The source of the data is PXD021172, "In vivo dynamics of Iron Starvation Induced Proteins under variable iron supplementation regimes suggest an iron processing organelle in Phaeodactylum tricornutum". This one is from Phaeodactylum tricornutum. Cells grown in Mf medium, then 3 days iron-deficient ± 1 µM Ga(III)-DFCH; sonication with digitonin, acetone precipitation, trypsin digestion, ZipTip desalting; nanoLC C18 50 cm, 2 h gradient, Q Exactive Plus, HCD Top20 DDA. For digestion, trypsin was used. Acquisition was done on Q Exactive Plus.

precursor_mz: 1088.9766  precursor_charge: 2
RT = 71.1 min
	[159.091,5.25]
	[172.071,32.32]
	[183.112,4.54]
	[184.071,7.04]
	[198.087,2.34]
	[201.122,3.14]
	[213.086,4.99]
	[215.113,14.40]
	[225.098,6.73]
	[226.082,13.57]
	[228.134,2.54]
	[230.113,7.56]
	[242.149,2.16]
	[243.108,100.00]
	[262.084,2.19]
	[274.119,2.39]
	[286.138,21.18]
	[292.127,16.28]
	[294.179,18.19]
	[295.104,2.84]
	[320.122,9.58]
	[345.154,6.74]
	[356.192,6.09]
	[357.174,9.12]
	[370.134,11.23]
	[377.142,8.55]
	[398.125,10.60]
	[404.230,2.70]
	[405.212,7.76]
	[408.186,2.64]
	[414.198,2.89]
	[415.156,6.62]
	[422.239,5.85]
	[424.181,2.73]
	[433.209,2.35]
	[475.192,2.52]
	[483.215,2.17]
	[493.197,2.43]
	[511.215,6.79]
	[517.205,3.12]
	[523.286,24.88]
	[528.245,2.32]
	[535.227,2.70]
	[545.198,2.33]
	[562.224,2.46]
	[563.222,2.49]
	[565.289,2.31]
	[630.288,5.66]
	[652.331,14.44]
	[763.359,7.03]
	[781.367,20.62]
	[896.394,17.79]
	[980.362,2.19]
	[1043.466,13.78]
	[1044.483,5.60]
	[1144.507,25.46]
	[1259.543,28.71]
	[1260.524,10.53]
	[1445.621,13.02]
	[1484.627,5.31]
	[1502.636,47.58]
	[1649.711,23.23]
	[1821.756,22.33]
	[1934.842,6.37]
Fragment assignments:
mz,ion
294.179,y2
422.239,y3
523.286,y4
652.331,y5
781.367,y6
896.394,y7
1043.466,y8
1144.507,y9
1259.543,y10
1445.621,y11
1502.636,y12
1649.711,y13
1821.756,y14
1934.842,y15
172.071,b2
243.108,b3
356.192,b4
528.245,b5
404.230,y3-H2O
405.212,y3-NH3
763.359,y6-H2O
1484.627,y12-H2O
225.098,b3-H2O
226.082,b3-NH3
511.215,b5-NH3
215.113,a3
230.113,internal TQ
242.149,internal GAI
286.138,internal ID(cam)
292.127,internal D(cam)F-CO
320.122,internal D(cam)F
357.174,internal AID(cam)
377.142,internal D(cam)FG
414.198,internal GAID(cam)
433.209,internal ID(cam)F
563.222,internal D(cam)FGW
159.091,Imm-W
Assignment: NGAID(cam)FGWDTFDEETQFK [fairly high]
PTMs: carbamidomethylation on D5
Elemental formula: C98H133N23O34
Calculated monoisotopic mass: 2175.9385 Da
Intensity explained: 83%